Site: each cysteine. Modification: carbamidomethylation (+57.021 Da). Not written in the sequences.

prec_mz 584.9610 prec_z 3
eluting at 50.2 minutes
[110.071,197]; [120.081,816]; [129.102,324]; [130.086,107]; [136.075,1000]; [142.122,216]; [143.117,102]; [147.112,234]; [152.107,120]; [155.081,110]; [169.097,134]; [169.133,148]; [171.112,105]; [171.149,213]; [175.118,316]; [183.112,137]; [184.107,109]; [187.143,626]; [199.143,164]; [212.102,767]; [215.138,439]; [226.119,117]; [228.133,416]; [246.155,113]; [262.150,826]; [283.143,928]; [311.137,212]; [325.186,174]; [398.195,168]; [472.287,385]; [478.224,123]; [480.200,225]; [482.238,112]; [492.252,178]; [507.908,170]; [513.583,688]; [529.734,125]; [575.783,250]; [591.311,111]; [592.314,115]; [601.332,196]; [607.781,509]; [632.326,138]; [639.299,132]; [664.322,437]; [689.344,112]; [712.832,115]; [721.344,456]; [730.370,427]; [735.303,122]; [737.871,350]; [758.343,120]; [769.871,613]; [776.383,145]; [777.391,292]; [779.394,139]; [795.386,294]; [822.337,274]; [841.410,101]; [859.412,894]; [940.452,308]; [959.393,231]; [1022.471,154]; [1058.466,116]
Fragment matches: 175.118 (y1 +R), 262.150 (y2 +S), 735.303 (y7), 822.337 (y8 +S), 959.393 (y9 +H), 480.200 (y9++), 1058.466 (y10 +V), 529.734 (y10++), 607.781 (y12++ +GV), 664.322 (y13++ +I), 721.344 (y14++ +N), 769.871 (y15++ +P), 513.583 (y15+++), 215.138 (b2 +LT), 758.343 (y8-CH4SO), 575.783 (y12-CH4SO++), 632.326 (y13-CH4SO++), 689.344 (y14-CH4SO++), 712.832 (y14-NH3++), 737.871 (y15-CH4SO++), 187.143 (a2), 325.186 (internal PNI), 110.071 (imm. H)
Candidate: LTPNIGVVHSGM[Oxidation]GPDSR (confidence 0.99)
Theoretical neutral mass: 1751.8625 Da
Mass error: -0.7 ppm
Source protein: Proteasome subunit alpha type (AXG93_3271s1310, A0A176VMP1)

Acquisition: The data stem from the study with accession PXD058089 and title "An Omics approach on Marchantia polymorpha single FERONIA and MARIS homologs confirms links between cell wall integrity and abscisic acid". Derived from Marchantia polymorpha. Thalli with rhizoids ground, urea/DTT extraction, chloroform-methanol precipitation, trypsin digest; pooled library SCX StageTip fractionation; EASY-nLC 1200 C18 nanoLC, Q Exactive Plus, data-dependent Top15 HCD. Conditions of this sample: run type: fraction series; material: thallus with rhizoids; pooled conditions: Tak-1, Tak-2, Mpfer-1, Mpmri-1; extract: strong cation exchange fractionation; fraction: SCX fraction 7. Digested with trypsin. Fragmentation by HCD; spectra measured on Q Exactive Plus.